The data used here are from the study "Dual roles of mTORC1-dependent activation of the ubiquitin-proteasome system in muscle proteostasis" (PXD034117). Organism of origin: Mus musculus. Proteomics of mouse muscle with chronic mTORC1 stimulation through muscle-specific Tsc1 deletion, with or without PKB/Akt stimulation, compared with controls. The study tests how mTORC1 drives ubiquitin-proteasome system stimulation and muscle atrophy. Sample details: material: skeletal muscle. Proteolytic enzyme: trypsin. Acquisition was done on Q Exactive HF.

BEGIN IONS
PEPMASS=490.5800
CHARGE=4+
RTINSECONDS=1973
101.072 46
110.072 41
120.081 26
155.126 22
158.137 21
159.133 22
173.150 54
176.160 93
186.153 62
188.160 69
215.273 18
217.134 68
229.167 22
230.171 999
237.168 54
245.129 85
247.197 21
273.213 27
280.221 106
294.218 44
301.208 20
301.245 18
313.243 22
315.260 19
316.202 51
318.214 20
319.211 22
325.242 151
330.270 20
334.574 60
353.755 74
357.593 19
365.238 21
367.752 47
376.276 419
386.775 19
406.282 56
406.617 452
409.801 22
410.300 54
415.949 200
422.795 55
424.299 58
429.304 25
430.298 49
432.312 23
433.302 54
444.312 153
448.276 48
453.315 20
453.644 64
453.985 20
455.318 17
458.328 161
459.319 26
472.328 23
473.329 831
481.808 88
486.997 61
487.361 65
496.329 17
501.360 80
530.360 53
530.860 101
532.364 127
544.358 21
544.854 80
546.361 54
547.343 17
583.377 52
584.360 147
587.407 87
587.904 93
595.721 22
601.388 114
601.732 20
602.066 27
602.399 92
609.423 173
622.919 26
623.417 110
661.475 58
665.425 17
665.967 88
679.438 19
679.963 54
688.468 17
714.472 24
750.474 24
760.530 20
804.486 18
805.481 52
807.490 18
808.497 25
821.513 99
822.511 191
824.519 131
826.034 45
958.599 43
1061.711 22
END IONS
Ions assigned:
376.276	y(1) +K[TMT6plex]
473.329	y(2) +P
237.168	y(2)^2
601.388	y(3) +Q
714.472	y(4) +I
958.599	y(6) +PF
294.218	b(1)^2 +[TMT6plex]-K[TMT6plex]
501.360	b(3)^2 +GK[TMT6plex]
334.574	b(3)^3
623.417	b(5)^2 +PF
415.949	b(5)^3
679.963	b(6)^2 +I
453.644	b(6)^3
496.329	b(7)^3 +Q
455.318	y(2)-18
583.377	y(3)-18
584.360	y(3)-17
101.072	immonium Q
120.081	immonium F
230.171	tag ion
Peptide: [TMT6plex]-K[TMT6plex]GK[TMT6plex]PFIQPK[TMT6plex], secure, 98%
Formula: C82[13C]16H163N17[15N]4O19
Theoretical neutral mass: 1958.2852 Da
Share of listed intensity explained: 42%
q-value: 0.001
Protein's organism: Mus musculus
Order not fixed by the main ion series: G2-K3, P4-F5